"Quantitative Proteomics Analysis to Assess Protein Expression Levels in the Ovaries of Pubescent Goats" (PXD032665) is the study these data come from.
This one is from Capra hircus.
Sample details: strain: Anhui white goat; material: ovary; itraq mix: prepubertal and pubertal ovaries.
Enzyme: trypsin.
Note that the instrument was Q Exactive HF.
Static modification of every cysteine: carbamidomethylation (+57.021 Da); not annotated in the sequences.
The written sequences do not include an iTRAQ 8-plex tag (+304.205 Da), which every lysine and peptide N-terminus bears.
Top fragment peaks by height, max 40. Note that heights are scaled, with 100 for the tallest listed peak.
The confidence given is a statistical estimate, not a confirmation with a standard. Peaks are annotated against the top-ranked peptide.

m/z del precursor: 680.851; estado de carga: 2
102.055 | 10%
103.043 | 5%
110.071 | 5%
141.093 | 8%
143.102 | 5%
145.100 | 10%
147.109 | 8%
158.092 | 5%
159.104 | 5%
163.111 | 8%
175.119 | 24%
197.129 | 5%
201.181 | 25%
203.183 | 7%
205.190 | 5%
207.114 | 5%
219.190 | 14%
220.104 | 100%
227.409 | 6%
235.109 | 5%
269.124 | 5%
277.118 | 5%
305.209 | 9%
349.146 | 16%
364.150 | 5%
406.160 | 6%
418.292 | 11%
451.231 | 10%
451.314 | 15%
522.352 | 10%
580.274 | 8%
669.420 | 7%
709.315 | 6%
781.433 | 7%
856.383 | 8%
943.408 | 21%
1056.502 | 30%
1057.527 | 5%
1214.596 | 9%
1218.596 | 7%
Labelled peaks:
immonium E	102.06
y1-NH3	158.09
y1	175.12
internal-SFE	364.15
internal-FEE	406.16
b1	418.29
y3	451.23
y4	580.27
y5	709.32
b4	781.43
y6	856.38
y7	943.41
ID: ISFEEFER
Certainty: 99%
Close rivals: none found
Formula: C55[13C]7H93N14[15N]O19; Theoretical neutral mass: 1359.6977 Da; Backbone bonds with an ion: 6 of 7; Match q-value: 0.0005; Residues the ladder does not order: F6-E7